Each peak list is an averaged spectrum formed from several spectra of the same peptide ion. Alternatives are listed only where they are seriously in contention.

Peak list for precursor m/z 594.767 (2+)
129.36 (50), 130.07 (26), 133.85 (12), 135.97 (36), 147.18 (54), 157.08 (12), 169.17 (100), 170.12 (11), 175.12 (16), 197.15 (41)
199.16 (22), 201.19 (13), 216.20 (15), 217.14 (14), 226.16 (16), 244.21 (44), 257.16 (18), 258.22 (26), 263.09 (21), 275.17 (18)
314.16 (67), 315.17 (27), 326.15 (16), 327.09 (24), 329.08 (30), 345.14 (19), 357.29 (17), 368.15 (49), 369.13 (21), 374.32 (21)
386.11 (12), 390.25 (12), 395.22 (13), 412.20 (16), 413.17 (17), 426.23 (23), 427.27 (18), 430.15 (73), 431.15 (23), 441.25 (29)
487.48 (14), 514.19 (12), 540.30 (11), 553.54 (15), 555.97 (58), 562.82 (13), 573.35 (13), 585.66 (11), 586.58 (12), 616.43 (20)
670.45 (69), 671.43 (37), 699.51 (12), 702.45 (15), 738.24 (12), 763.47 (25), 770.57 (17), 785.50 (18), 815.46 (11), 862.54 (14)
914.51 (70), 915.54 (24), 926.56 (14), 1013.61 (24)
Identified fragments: b7 at 914.51; y1 at 147.18; y4(2+) at 244.21; Y immonium at 135.97; y2-NH3 at 258.22; y6 at 763.47; b7 M+1 at 915.54; b3 at 426.23; y3 at 374.32; b2 at 263.09; y5 at 616.43; y2 at 275.17; y2-H2O at 257.16; y3-NH3 at 357.29; b5 at 702.45; y4 at 487.48; y7 at 926.56; b4 at 573.35; b6 at 815.46
Proposed sequence: M[Oxidation]DYM[Oxidation]ELVQK - 99%
Modifications: oxidation on M1 and oxidation on M4
Backbone bonds with an ion: 7 of 8

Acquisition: The sample was taken from Zea mays. Ion dissociation was performed by HCD. MS2 resolution: low (0.5 m/z tolerance).